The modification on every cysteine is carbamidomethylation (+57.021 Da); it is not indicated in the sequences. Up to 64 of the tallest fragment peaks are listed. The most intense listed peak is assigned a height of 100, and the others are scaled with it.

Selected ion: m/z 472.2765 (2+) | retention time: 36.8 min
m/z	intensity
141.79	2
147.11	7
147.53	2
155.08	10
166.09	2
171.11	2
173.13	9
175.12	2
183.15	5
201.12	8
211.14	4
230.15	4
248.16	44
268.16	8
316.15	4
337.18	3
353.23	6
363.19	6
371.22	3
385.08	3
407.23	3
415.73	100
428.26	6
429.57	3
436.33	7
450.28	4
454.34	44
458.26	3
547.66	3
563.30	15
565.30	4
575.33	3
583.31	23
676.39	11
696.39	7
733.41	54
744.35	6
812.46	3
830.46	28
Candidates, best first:
#1 LPGLSLDTK | confident, 99%
Formula: C42H74N10O14; Precursor mass error: -0.2 ppm; Explained intensity: 78%; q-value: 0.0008; Protein match: Fcf2 pre-rRNA processing protein (At5g30495, F4KCY1); Observed mass: 942.538 Da; Order not shown by the fragments: S5-L6
Ion assignments:
  147.11 y1
  155.08 internal PG
  171.11 internal GL
  173.13 internal LS-CO
  183.15 a2
  201.12 internal LS
  211.14 b2
  230.15 y2-H2O
  248.16 y2
  268.16 b3
  316.15 internal SLD
  363.19 y3
  407.23 y8-NH3^2+
  415.73 y8^2+
  450.28 b5-H2O
  458.26 y4-H2O
  563.30 y5
  583.31 internal PGLSLD
  676.39 y6
  696.39 b7
  733.41 y7
  812.46 y8-H2O
  830.46 y8

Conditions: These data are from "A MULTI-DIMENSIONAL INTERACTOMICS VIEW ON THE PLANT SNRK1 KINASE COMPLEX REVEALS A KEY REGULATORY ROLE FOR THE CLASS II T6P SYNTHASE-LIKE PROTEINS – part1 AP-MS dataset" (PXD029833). The biological source of the sample is Arabidopsis thaliana. The digestion used trypsin.